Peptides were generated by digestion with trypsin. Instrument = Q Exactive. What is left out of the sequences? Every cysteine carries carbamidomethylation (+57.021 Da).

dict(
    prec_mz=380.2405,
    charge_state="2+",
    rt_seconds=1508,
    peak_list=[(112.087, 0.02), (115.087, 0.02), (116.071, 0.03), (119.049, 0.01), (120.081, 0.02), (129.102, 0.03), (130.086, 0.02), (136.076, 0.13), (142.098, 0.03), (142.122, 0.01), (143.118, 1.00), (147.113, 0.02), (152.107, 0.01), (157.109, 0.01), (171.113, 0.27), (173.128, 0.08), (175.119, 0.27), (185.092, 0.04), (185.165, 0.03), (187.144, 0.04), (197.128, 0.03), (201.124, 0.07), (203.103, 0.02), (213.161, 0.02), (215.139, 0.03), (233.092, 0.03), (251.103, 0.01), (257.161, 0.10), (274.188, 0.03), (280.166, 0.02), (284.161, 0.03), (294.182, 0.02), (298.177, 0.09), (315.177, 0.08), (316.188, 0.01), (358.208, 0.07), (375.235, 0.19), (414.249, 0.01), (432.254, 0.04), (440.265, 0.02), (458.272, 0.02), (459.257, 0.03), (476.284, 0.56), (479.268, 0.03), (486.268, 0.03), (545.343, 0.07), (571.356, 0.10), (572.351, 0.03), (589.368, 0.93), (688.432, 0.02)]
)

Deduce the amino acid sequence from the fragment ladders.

The precursor's neutral mass is 758.466 Da, given m/z 380.2405 and charge 2+.

y ladder (C-terminus first), start = water + proton (19.018):
y1 175.119: +156.101 = R
y2 274.188: +99.069 = V
y3 375.235: +101.047 = T
y4 476.284: +101.049 = T
y5 589.368: +113.084 = L/I
y6 688.432: +99.064 = V
From the last y ion to the intact peptide (MH+): 71.04 = A

With a calculated mass of 758.465 Da, AVLTTVR is the matched peptide. These steps cannot tell L from I.

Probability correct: 99%
Fragment annotation:
  112.087 imm. R-NH3
  143.118 a2+
  157.109 y1-H2O+
  171.113 b2+
  173.128 internal-TV-CO
  175.119 y1+
  185.092 internal-TT-H2O
  185.165 internal-VL-CO
  187.144 internal-LT-CO
  197.128 internal-LT-H2O
  201.124 internal-TV
  203.103 internal-TT
  213.161 internal-VL
  215.139 internal-LT
  257.161 y2-NH3+
  274.188 y2+
  298.177 internal-LTT-H2O
  316.188 internal-LTT
  358.208 y3-NH3+
  375.235 y3+
  458.272 y4-H2O+
  459.257 y4-NH3+
  476.284 y4+
  571.356 y5-H2O+
  589.368 y5+
  688.432 y6+